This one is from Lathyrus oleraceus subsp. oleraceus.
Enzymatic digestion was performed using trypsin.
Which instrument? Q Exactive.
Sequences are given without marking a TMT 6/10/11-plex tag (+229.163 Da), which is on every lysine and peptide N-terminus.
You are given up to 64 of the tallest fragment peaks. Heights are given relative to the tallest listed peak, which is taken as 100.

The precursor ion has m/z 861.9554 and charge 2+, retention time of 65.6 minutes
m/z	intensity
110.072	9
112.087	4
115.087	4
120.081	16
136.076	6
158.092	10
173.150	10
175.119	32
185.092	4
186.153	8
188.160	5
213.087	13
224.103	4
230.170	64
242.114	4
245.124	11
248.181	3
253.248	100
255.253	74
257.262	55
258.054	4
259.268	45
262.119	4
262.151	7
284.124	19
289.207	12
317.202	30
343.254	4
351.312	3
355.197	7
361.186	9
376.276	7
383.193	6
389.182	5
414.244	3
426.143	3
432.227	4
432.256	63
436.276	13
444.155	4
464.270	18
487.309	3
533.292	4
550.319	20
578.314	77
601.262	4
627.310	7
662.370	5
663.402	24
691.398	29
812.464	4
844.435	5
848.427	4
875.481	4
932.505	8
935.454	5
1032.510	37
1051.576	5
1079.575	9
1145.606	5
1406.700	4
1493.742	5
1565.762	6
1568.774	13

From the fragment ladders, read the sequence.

Charge 2+ and m/z 861.9554 put the neutral mass of the precursor at 1721.896 Da.

y ions, from the C-terminus, starting at water plus a proton (19.018):
y1 175.119: +156.101 = R
y2 262.151: +87.032 = S
y4 432.256: +170.105 = a gap (could be A + V, or G + L/I, in either order)
y(n) 848.427: +416.171 = a gap (residues unknown)
y(n) 935.454: +87.027 = S
y(n) 1032.510: +97.056 = P
y(n) 1406.700: +374.190 = a gap (residues unknown)
Interval from the last y ion to the full peptide (MH+): 316.20 = S with the terminal +229.16

With a proton (1.007) as the starting point, the b ladder from the N-terminus reads:
b1 317.202: +316.195 = S with the terminal +229.16
b2 464.270: +147.068 = F
b3 578.314: +114.044 = N
b4 691.398: +113.084 = L/I
b6 875.481: +184.083 = a gap (could be P + S, in either order)
b7 932.505: +57.024 = G
b8 1079.575: +147.070 = F

Across the two ladders, b 1079.575 to the complement of y 432.256: 212.08 = a gap (could be D + P, in either order)

Result: SFNLPSGF{212.08}{170.105}SR, incomplete where a mass is shown. L = Leu or Ile.

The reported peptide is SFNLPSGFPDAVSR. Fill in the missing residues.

212.08 Da is PD, whose residues add up to 212.080.
170.105 Da is AV, whose residues add up to 170.106.
Calculated mass 1721.894 Da; observed 1721.896 Da.

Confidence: 99%
Peak labels: 112.087 = R-NH3 immonium; 120.081 = F immonium; 158.092 = y1-NH3; 175.119 = y1; 185.092 = int PS; 213.087 = int PD; 224.103 = int PSG-H2O; 230.170 = cleaved tag; 242.114 = int PSG; 245.124 = y2-NH3; 262.119 = int FN; 262.151 = y2; 284.124 = int PDA; 289.207 = a1; 317.202 = b1; 355.197 = int LPSG; 383.193 = int PDAV; 389.182 = int PSGF; 414.244 = y4-H2O; 432.256 = y4; 436.276 = a2; 464.270 = b2; 550.319 = a3; 578.314 = b3; 601.262 = int PSGFPD; 627.310 = y6-NH3; 663.402 = a4; 691.398 = b4; 848.427 = y8; 875.481 = b6; 932.505 = b7; 935.454 = y9; 1032.510 = y10; 1051.576 = a8; 1079.575 = b8; 1406.700 = y13